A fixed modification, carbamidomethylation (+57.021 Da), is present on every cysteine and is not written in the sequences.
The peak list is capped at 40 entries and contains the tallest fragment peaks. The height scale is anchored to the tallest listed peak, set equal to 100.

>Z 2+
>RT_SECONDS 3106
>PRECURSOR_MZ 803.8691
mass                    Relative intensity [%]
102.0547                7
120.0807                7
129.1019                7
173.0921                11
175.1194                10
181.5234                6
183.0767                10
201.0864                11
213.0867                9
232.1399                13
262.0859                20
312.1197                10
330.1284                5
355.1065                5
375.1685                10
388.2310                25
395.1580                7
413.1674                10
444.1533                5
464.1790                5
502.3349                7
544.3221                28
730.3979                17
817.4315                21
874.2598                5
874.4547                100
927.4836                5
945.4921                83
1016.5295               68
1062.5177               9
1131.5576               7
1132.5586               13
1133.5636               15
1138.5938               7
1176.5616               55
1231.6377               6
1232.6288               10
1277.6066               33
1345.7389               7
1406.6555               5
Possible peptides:
  EAETCAAGSWGVGVGR (0.99)
Chemical formula: C66H103N21O24S; Monoisotopic mass: 1605.7206 Da; Error: +1.9 ppm; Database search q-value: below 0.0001; Protein match: GYF domain-containing protein (TGME49_298610, A0A125YK80); Position in protein: 713-728; Measured neutral mass: 1605.724 Da; Order taken from the database: E1-A2, G11-V12, G13-V14
Identified fragments:
102.0547  a1
173.0921  a2
175.1194  y1
183.0767  b2-H2O
201.0864  b2
232.1399  y2
262.0859  int. TC
312.1197  b3-H2O
330.1284  b3
388.2310  y4
413.1674  b4-H2O
544.3221  y6
730.3979  y7
817.4315  y8
874.4547  y9
927.4836  y10-H2O
945.4921  y10
1016.5295  y11
1176.5616  y12
1277.6066  y13
1406.6555  y14

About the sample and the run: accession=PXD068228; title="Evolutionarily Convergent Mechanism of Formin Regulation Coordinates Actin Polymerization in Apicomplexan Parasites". The sample material stems from Toxoplasma gondii ME49. Sample details: strain: ME49; extract: in-gel tryptic digest. Protein digestion was performed with trypsin. Mass spectrometer: Orbitrap Eclipse.